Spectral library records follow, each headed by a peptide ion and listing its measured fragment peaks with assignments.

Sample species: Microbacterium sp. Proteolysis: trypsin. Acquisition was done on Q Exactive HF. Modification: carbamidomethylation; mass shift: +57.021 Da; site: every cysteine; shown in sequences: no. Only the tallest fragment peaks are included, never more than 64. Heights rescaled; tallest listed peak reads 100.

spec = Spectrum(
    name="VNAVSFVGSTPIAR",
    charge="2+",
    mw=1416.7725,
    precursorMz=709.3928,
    peaks={110.07: 8, 120.08: (8, "imm F"), 129.10: 3, 143.12: 3, 169.10: 4, 175.12: (17, "y1"), 186.09: (12, "internal-NA"), 197.09: (12, "b2-NH3"), 201.12: 23, 214.10: 3, 214.12: (70, "b2"), 229.12: 9, 235.11: (2, "internal-SF"), 240.13: (3, "internal-AVS-H2O"), 246.15: (3, "y2"), 258.14: (3, "internal-AVS"), 267.14: (3, "b3-H2O"), 285.16: (88, "b3"), 299.14: 3, 302.53: 3, 316.17: 4, 339.20: 10, 354.18: 5, 356.23: 12, 372.18: (3, "internal-NAVS"), 387.20: 4, 456.29: (9, "y4"), 501.24: 8, 644.37: (11, "y6"), 676.33: 3, 701.39: (68, "y7"), 788.40: 3, 789.41: 4, 800.46: (42, "y8"), 902.49: 3, 947.53: (37, "y9"), 990.55: 3, 1034.56: (100, "y10"), 1060.58: 4, 1133.63: (18, "y11"), 1189.61: 5, 1204.67: (8, "y12")}
)
Confidence in the match: firm

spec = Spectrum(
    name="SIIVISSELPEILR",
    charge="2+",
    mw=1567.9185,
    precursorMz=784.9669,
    peaks={120.08: 10, 129.10: 3, 134.03: 2, 136.08: 2, 143.12: 2, 158.09: (2, "y1-NH3"), 169.13: 2, 170.10: 2, 171.15: 2, 173.13: (48, "a2"), 175.12: (25, "y1"), 183.11: (2, "b2-H2O"), 185.17: (29, "internal-IV-CO"), 197.13: 2, 201.12: (96, "b2"), 213.16: (25, "internal-IV"), 227.10: (6, "internal-PE"), 227.18: (2, "internal-II"), 269.19: 9, 270.15: 2, 282.18: 5, 288.20: (7, "y2"), 296.20: (8, "b3-H2O"), 314.21: (100, "b3"), 326.24: (3, "internal-IIV"), 340.19: (6, "internal-ELP"), 342.13: 2, 357.18: 2, 368.25: 2, 385.28: (10, "a4"), 395.26: (9, "b4-H2O"), 401.29: (7, "y3"), 413.28: (43, "b4"), 456.26: 6, 480.26: 2, 501.31: 2, 526.36: (3, "b5"), 569.33: 2, 610.35: (3, "y5-NH3"), 627.38: (33, "y5"), 652.38: 3, 740.47: (17, "y6"), 741.47: 19, 772.37: 3, 869.51: (10, "y7"), 870.51: 15, 871.44: 8, 872.43: 5, 956.54: (17, "y8"), 957.54: 29, 970.49: 7, 1008.56: 2, 1026.57: 5, 1043.58: (57, "y9"), 1044.58: 88, 1083.58: 2, 1084.60: 3, 1139.64: 2, 1156.66: (24, "y10"), 1157.66: 68, 1158.69: 2, 1255.74: (9, "y11"), 1256.73: 37, 1369.81: 7}
)
Confidence in the match: firm

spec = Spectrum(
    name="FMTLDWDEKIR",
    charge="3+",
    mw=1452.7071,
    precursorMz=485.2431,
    peaks={101.07: 5, 103.05: 7, 104.05: (8, "imm M"), 120.08: (100, "imm F"), 129.10: 5, 130.07: 5, 143.12: 2, 158.06: 1, 158.10: 11, 159.09: (13, "imm W"), 160.08: 7, 169.13: 1, 175.12: (14, "y1"), 187.14: (59, "internal-TL-CO"), 197.13: (2, "internal-TL-H2O"), 199.18: 1, 201.12: (1, "internal-LD-CO"), 203.12: 80, 205.10: (4, "internal-MT-CO"), 206.10: 1, 212.97: 1, 212.99: 2, 215.09: (3, "internal-MT-H2O"), 215.14: (12, "internal-TL"), 229.12: (2, "internal-LD"), 231.11: 2, 233.10: (4, "internal-MT"), 251.12: (41, "a2"), 274.12: (6, "internal-DW-CO"), 279.12: (4, "b2"), 284.10: 1, 288.20: (5, "y2"), 302.11: (4, "internal-DW"), 302.52: 1, 330.17: (6, "internal-TLD"), 416.30: (6, "y3"), 417.14: (1, "internal-DWD"), 545.34: (14, "y4"), 660.36: (18, "y5"), 846.45: (18, "y6"), 961.47: (34, "y7"), 1074.56: (6, "y8")}
)
Confidence in the match: firm